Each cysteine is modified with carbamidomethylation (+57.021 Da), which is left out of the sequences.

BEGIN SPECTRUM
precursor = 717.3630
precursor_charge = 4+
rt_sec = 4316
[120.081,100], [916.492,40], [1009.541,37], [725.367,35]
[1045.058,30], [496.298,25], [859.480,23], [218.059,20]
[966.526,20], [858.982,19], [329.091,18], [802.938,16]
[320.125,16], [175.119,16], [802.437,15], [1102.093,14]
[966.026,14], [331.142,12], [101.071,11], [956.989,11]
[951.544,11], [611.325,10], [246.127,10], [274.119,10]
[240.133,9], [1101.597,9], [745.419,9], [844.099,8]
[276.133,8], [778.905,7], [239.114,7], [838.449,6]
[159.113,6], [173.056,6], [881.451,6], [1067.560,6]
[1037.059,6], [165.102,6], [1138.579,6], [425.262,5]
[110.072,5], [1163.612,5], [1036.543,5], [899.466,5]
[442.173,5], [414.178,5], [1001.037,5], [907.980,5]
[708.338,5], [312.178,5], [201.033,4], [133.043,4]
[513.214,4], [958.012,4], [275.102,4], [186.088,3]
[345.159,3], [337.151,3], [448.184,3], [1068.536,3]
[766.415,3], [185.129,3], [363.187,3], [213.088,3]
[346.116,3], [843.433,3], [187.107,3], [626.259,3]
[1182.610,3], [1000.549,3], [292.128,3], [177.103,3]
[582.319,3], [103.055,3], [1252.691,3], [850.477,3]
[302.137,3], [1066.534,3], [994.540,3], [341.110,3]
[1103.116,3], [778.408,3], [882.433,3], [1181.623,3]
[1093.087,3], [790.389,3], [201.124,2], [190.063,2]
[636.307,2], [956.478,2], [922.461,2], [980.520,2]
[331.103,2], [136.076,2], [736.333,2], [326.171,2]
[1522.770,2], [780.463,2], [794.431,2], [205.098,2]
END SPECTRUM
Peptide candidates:
1) DGFQGCLASVDLNGRLPDLINDALHR [0.99]
PTMs: only the fixed ones | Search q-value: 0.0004 | Precursor neutral mass: 2865.423 Da | Residues the ladder does not order: D1-G2, G14-L16, P17-D18
Annotation:
101.071  imm Q
110.072  imm H
120.081  imm F
133.043  imm C(cam)
159.113  internal SV-CO
173.056  b2
175.119  y1
177.103  internal GF-CO
185.129  internal LA
186.088  internal QG
187.107  internal SV
190.063  internal GC-CO
205.098  internal GF
213.088  internal PD
218.059  internal GC
276.133  internal FQ
292.128  a3
302.137  internal SVD
312.178  y2
320.125  b3
326.171  internal LPD
331.142  internal GCL
345.159  internal CLA
346.116  internal QGC
363.187  y6 2+
425.262  y3
448.184  b4
496.298  y4
582.319  y10 2+
611.325  y5
708.338  y6-NH3
725.367  y6
745.419  y13 2+
802.437  y14 2+
802.938  y14 2+ isotope
838.449  y7
858.982  y15 2+
859.480  y15 2+ isotope
907.980  y16-NH3 2+
916.492  y16 2+
951.544  y8
966.026  y17 2+
966.526  y17 2+ isotope
1000.549  y18-H2O 2+
1001.037  y18-NH3 2+
1009.541  y18 2+
1036.543  y19-NH3 2+
1045.058  y19 2+
1093.087  y20-NH3 2+
1101.597  y20 2+
1102.093  y20 2+ isotope
1163.612  y10
1181.623  y21 2+

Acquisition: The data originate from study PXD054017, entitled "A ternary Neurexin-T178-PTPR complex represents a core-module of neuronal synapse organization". Species in the dataset: Mus musculus and Rattus norvegicus. Protein cleavage by trypsin.